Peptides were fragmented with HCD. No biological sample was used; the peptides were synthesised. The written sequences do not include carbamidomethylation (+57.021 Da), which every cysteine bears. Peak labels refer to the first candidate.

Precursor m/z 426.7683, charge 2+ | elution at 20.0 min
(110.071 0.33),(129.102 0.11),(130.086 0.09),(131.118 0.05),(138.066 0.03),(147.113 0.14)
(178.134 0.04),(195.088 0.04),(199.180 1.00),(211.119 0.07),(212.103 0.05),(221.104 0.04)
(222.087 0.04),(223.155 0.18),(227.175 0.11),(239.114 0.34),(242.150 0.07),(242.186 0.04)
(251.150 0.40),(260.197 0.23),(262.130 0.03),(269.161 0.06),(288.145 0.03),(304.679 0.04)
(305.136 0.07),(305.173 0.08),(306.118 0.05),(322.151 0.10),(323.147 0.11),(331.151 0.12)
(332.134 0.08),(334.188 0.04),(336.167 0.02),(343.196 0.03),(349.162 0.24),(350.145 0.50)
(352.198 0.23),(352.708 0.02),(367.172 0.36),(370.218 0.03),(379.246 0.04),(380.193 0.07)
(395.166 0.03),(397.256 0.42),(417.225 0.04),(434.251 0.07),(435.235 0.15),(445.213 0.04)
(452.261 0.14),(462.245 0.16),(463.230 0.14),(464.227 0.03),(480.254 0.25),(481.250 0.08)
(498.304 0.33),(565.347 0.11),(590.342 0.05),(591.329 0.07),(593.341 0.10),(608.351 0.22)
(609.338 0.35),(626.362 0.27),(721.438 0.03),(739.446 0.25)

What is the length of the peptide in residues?
7 residues long.

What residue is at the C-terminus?
Lysine (K)

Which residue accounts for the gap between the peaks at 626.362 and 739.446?
The separation is 113.084, consistent with leucine or isoleucine (L/I) at residue mass 113.084.

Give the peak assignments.
y1 at 147.113, y2 at 260.197, y3 at 397.256, y4 at 498.304, y5 at 626.362, y6 at 739.446, b2 at 227.175, b5 at 593.341, y1-H2O at 129.102, y1-NH3 at 130.086, y2-H2O at 242.186, y3-H2O at 379.246, y5-H2O at 608.351, y5-NH3 at 609.338, y5-H2O 2+ at 304.679, y5-NH3 2+ at 305.173, y6-H2O at 721.438, a2 at 199.180, a5 at 565.347, internal TH-CO at 211.119, internal TH-H2O at 221.104, internal HL-CO at 223.155, internal TH at 239.114, internal LQ at 242.150, internal HL at 251.150, internal THL-H2O at 334.188, internal LQT at 343.196, internal QTH-H2O at 349.162, internal THL at 352.198, internal QTH at 367.172, internal LQTH at 480.254, imm(H) at 110.071

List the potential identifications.
LLQTHLK (99%)

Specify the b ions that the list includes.
b2 and b5.

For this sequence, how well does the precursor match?
Calculated m/z 426.7687 implies an error of -1.0 ppm.

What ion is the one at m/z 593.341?
What appears at m/z 593.341 is b5, namely the first 5 residues (LLQTH), charge 1+.

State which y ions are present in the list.
y1, y2, y3, y4, y5 and y6.